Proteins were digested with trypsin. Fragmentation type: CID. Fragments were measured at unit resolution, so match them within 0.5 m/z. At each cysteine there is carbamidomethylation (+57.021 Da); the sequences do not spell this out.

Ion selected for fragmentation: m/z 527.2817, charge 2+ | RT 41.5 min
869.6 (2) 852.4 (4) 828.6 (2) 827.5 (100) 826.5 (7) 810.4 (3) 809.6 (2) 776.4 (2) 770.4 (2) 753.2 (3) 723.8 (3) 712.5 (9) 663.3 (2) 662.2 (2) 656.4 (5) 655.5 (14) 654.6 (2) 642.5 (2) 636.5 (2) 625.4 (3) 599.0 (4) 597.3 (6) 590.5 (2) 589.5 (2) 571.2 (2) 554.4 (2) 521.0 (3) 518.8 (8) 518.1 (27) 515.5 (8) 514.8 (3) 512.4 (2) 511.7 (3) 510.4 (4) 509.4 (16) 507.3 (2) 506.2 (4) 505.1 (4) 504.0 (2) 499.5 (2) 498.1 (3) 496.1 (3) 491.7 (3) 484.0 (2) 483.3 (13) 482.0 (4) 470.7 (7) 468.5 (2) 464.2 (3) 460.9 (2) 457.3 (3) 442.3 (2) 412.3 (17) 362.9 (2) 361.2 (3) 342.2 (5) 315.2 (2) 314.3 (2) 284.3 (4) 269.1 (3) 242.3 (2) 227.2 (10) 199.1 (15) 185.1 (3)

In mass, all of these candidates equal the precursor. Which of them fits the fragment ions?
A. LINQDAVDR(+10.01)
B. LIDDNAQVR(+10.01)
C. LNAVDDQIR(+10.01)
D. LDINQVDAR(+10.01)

B (LIDDNAQVR(+10.01)). In terms of matched b and y ions, the counts are 6 for A, 16 for B, 5 for C and 5 for D.

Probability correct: 99%
Explained peaks:
y1 185.1
y2 284.3
y3 412.3
y4 483.3
y5 597.3
y6 712.5
y7 827.5
b2 227.2
b3 342.2
b4 457.3
b7 770.4
b8 869.6
y7-NH3 810.4
b8-NH3 852.4
a2 199.1
prec-H2O++ 518.1
y7 13C 828.6